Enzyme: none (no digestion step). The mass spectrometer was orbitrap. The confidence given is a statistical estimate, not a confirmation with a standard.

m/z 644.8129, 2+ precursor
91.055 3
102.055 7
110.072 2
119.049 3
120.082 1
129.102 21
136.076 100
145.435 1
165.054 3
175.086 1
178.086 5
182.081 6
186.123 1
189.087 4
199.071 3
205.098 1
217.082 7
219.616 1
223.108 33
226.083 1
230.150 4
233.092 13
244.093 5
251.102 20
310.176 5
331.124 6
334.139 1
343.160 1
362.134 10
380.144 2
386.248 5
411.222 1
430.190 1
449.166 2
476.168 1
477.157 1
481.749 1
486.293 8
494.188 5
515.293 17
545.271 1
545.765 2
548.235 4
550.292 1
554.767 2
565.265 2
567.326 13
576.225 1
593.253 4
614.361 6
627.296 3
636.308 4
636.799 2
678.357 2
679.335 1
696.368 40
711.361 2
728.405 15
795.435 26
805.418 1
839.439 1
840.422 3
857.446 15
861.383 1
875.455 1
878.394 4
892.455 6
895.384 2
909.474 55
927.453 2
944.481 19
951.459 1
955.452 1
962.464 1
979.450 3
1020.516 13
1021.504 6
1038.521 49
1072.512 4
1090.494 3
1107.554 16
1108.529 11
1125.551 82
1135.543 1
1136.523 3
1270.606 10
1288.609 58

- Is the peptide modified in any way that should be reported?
  No, nothing to report.

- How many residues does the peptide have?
  10 residues.

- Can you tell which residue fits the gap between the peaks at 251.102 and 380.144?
  The gap equals 129.042 and corresponds to glutamate (E), which has a residue mass of 129.043.

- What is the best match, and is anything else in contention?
  YSENVERTKY (0.99)

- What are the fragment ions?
  182.081 -> y1 | 310.176 -> y2 | 411.222 -> y3 | 567.326 -> y4 | 696.368 -> y5 | 795.435 -> y6 | 909.474 -> y7 | 1038.521 -> y8 | 1125.551 -> y9 | 251.102 -> b2 | 380.144 -> b3 | 494.188 -> b4 | 593.253 -> b5 | 878.394 -> b7 | 979.450 -> b8 | 1107.554 -> b9 | 550.292 -> y4-NH3 | 678.357 -> y5-H2O | 679.335 -> y5-NH3 | 892.455 -> y7-NH3 | 1020.516 -> y8-H2O | 1021.504 -> y8-NH3 | 1108.529 -> y9-NH3 | 554.767 -> y9-NH3^2 | 233.092 -> b2-H2O | 362.134 -> b3-H2O | 477.157 -> b4-NH3 | 576.225 -> b5-NH3 | 861.383 -> b7-NH3 | 545.271 -> b9-H2O^2 | 545.765 -> b9-NH3^2 | 223.108 -> a2 | 565.265 -> a5 | 1288.609 -> parent | 189.087 -> internal SE-CO | 199.071 -> internal SE-H2O | 217.082 -> internal SE | 226.083 -> internal EN-H2O | 230.150 -> internal TK | 244.093 -> internal EN | 331.124 -> internal SEN | 343.160 -> internal ENV | 386.248 -> internal RTK | 430.190 -> internal SENV | 515.293 -> internal ERTK | 102.055 -> imm E | 136.076 -> imm Y

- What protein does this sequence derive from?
  Protein TANC2 (TANC2, Q9HCD6), residues 188 to 197.

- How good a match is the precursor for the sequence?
  The expected m/z is 644.8120, making the error +1.3 ppm.